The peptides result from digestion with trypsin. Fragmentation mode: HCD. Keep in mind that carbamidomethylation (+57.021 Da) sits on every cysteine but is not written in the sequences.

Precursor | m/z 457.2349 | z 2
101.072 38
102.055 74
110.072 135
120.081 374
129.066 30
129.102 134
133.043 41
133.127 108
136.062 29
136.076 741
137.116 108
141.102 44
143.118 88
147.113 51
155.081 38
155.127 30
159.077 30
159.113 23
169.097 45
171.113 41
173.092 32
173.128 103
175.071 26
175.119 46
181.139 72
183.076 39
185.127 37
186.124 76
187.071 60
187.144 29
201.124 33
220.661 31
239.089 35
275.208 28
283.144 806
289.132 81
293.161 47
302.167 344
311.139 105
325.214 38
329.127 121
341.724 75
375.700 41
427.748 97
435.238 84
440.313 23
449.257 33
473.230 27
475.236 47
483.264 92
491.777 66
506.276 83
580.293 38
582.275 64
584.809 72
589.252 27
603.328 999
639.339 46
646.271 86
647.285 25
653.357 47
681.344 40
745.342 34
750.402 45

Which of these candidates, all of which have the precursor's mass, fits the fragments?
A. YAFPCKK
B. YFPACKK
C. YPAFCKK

B, namely YFPACKK.

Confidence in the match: very high, 99%
Peak annotations:
F immonium: 120.081
y1-H2O: 129.102
C(cam) immonium: 133.043
Y immonium: 136.076
internal PA-CO: 141.102
y1: 147.113
internal PA: 169.097
y2: 275.208
a2: 283.144
internal CK: 289.132
y5 2+: 302.167
b2: 311.139
internal PAC: 329.127
y6 2+: 375.700
y3: 435.238
y4: 506.276
y5: 603.328
y6: 750.402